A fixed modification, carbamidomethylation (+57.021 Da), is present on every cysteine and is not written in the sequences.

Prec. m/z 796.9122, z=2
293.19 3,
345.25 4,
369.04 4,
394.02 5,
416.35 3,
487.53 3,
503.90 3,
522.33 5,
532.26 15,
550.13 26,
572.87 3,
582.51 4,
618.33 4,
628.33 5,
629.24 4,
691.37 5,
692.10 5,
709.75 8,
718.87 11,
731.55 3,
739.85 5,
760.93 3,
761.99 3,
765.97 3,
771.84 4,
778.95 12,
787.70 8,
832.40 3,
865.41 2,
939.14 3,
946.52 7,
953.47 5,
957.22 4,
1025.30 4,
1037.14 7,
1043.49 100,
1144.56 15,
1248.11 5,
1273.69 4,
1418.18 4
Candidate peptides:
* GVYETPGGTIMAAAVR (confidence 99%)
Modified residues: none | Elemental formula: C69H113N19O22S | Calculated mass: 1591.8028 Da | Precursor mass error: +4.4 ppm | Intensity explained: 61% | Cleavages seen: 10 of 15 | Protein match: argininosuccinate synthase (LOC_Os12g13320, Q2QVC1) | Precursor neutral mass: 1591.810 Da | Stretches of unproven order: G1-V2, M11-A12, A14-R16
Matched peaks: 345.25 (y(3)), 416.35 (y(4)), 618.33 (y(6)), 731.55 (y(7)), 832.40 (y(8)), 946.52 (y(10)), 1043.49 (y(11)), 1144.56 (y(12)), 572.87 (y(12)^2+), 1273.69 (y(13)), 718.87 (y(14)^2+), 550.13 (b(5)), 532.26 (b(5)-H2O)

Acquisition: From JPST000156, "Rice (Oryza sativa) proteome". The sample derives from Oryza sativa. Shotgun proteogenomics of undifferentiated cultured rice cells to build a proteome database that maps peptides to the rice genome and finds novel gene features. Tryptic digests were analysed unfractionated or after strong cation exchange or isoelectric focusing fractionation. Conditions of this sample: material: undifferentiated cultured cells; extract: tryptic digest; fraction: IEF fraction 4. Protease used: trypsin. For these measurements the instrument was LTQ Orbitrap. The fragment scans are low resolution (about ±0.5 m/z).